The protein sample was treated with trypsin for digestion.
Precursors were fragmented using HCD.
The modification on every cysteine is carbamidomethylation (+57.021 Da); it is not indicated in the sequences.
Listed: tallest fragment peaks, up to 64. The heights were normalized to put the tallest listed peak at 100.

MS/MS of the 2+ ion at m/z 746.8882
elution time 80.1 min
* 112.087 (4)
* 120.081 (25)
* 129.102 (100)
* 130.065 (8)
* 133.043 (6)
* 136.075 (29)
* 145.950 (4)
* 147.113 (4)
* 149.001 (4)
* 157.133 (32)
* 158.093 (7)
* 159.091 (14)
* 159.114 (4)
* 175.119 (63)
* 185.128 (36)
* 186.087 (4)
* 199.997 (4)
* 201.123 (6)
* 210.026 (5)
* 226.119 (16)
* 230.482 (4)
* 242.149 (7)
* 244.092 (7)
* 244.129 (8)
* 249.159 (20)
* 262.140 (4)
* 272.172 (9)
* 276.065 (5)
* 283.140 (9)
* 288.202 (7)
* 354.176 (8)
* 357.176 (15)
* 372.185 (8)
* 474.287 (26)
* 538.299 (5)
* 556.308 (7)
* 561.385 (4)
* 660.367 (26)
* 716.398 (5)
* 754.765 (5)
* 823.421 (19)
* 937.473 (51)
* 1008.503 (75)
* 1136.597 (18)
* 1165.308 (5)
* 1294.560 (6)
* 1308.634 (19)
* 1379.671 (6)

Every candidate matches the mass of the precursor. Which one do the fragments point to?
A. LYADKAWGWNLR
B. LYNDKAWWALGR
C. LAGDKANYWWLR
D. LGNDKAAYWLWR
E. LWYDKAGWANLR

It's C: LAGDKANYWWLR. A count of matched b and y ions gives 3 for A, 2 for B, 14 for C, 5 for D and 3 for E.

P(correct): 99%
Peak assignments:
112.09 → Imm-R-NH3
136.08 → Imm-Y
157.13 → a2
158.09 → y1-NH3
159.09 → Imm-W
175.12 → y1
185.13 → b2
186.09 → int(AN)
242.15 → b3
244.09 → int(AGD)
244.13 → int(DK)
288.20 → y2
357.18 → b4
372.19 → int(AGDK)
474.29 → y3
538.30 → b6-H2O
556.31 → b6
660.37 → y4
823.42 → y5
937.47 → y6
1008.50 → y7
1136.60 → y8
1308.63 → y10
1379.67 → y11